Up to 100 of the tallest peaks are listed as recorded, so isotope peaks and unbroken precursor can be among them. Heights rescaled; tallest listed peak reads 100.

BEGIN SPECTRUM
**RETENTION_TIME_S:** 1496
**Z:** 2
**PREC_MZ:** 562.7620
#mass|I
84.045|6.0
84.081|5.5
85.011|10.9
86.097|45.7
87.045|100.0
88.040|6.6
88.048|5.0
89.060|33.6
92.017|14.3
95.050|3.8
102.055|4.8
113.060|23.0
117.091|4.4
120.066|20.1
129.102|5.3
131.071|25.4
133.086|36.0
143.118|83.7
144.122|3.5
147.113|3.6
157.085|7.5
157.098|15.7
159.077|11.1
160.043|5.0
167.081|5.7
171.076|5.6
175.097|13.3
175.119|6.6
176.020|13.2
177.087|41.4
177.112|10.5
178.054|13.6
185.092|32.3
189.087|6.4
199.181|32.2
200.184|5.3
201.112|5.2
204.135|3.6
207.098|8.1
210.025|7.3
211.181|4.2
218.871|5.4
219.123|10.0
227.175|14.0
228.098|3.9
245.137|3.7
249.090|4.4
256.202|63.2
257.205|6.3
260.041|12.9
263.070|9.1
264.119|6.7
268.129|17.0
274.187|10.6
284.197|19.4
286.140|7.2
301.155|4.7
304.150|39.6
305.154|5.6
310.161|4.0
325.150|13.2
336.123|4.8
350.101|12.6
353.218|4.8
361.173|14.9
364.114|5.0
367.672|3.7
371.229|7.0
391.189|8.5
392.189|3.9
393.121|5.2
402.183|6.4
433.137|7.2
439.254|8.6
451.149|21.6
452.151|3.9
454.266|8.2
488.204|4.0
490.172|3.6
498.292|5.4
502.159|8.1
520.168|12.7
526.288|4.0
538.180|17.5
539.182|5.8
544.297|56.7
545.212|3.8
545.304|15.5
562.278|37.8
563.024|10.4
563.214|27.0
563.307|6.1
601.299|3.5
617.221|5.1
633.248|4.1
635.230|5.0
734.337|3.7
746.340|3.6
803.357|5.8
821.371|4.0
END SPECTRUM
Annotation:
  120.066 y_1 +T
  207.098 y_2 +S
  304.150 y_3 +P
  284.197 b_2 +[+57.0215]-IL
  371.229 b_3 +S
  734.337 b_6 +TM[+15.9949]D
  821.371 b_7 +S
  102.055 y_1-H2O
  189.087 y_2-H2O
  286.140 y_3-H2O
  635.230 y_6-H2O
  353.218 b_3-H2O
  454.266 b_4-H2O
  601.299 b_5-H2O
  803.357 b_7-H2O
  143.118 a_1
  256.202 a_2
  336.123 int(STM[+15.9949])
  350.101 int(M[+15.9949]DS)
  451.149 int(STM[+15.9949]D)
  86.097 immonium L/I
  88.040 immonium D
  144.122 a_1 isotope
  257.205 a_2 isotope
  305.154 y_3 isotope
  452.151 int(STM[+15.9949]D) isotope
Shortlist:
* [+57.0215]-ILSTM[+15.9949]DSPST (0.55)
* none of these (0.45)

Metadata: Sample: Homo sapiens. The protease used was trypsin. Fragment spectra were generated by HCD and measured on Q Exactive HF.